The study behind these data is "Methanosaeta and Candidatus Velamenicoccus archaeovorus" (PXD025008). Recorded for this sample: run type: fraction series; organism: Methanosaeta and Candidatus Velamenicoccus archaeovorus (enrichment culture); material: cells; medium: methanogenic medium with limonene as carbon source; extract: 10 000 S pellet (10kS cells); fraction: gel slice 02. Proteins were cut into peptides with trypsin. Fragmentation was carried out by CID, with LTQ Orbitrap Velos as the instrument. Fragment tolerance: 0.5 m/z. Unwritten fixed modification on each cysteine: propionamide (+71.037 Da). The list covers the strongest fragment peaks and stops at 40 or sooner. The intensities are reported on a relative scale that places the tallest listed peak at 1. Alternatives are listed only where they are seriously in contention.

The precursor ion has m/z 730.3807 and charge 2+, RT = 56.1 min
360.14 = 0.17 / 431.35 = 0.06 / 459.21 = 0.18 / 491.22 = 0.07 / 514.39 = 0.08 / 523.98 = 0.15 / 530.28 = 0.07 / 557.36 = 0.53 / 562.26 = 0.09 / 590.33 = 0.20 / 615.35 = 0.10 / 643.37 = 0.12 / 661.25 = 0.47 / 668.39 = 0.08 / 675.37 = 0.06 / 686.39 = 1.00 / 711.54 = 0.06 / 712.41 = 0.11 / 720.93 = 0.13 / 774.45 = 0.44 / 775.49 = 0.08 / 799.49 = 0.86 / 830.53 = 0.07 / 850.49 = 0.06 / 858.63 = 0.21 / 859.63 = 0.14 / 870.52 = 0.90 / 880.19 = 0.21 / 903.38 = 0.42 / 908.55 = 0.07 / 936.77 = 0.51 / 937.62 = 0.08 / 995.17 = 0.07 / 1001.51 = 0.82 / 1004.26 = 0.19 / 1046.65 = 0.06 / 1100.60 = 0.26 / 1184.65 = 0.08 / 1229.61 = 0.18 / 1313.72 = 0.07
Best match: VMEVMAIEPLAEK
Assignment confidence: confident
PTMs: none; Formula: C64H110N14O20S2; Calculated monoisotopic mass: 1458.7462 Da; Explained intensity: 75%; Neutral mass: 1458.747 Da
Assignments: 557.36: y(5), 686.39: y(6) +E, 799.49: y(7) +I, 870.52: y(8) +A, 1001.51: y(9) +M, 1100.60: y(10) +V, 1229.61: y(11) +E, 615.35: y(11)++, 360.14: b(3) +VME, 459.21: b(4) +V, 590.33: b(5) +M, 661.25: b(6) +A, 774.45: b(7) +I, 903.38: b(8) +E, 1184.65: b(11) +PLA, 1313.72: b(12) +E, 668.39: y(6)-H2O, 643.37: b(6)-H2O, 431.35: a(4), 562.26: a(5), 775.49: b(7) 13C